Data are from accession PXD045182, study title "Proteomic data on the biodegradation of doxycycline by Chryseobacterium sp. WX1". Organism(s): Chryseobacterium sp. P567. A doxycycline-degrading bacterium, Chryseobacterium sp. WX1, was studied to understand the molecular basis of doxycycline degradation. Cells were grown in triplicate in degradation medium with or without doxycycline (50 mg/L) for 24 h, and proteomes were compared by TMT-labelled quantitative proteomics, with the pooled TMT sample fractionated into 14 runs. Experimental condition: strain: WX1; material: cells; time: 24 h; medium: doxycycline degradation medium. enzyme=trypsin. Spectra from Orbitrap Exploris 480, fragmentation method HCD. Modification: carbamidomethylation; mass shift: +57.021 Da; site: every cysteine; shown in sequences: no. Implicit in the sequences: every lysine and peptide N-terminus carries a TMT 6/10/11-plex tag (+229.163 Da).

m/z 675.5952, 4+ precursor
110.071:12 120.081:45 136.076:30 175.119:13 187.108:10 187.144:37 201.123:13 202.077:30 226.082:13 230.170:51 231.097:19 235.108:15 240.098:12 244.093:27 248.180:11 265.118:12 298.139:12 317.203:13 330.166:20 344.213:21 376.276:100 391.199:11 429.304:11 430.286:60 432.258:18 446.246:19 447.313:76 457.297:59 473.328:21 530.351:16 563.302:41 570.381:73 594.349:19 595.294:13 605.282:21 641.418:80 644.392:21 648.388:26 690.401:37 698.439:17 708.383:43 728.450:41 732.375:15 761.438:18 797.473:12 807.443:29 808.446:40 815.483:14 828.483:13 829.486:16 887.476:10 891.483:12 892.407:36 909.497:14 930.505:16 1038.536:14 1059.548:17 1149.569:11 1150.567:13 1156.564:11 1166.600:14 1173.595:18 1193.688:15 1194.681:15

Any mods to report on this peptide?
Yes, oxidation on M18.

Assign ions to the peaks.
y1 = 376.28; b4 = 641.42; y2 = 447.31; b3 = 570.38; y2-NH3 = 430.29; b2 = 457.30; whole tag = 230.17; imm(F) = 120.08; b5 = 728.45; internal NE = 244.09; y4-CH4SO = 644.39; b1 = 344.21; internal TID = 330.17; y3 = 594.35; b9 = 1173.60; y3-CH4SO = 530.35; b6 = 815.48; internal VT = 201.12; y8-CH4SO 13C = 1150.57; internal NE-H2O = 226.08; b6-H2O = 797.47; y8-CH4SO = 1149.57; a2 = 429.30; b9-NH3 = 1156.56; y6-CH4SO = 887.48

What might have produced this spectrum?
NILASSNEDVTIDFNENM(ox)AK (near certain)

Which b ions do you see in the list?
b1, b2, b3, b4, b5, b6 and b9.

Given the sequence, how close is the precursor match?
The error is -0.3 ppm relative to the theoretical m/z of 675.5954.

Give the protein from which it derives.
Beta sliding clamp (AOB46_01340, A0A0N1KTB4, Chryseobacterium indologenes), residues 209 to 228.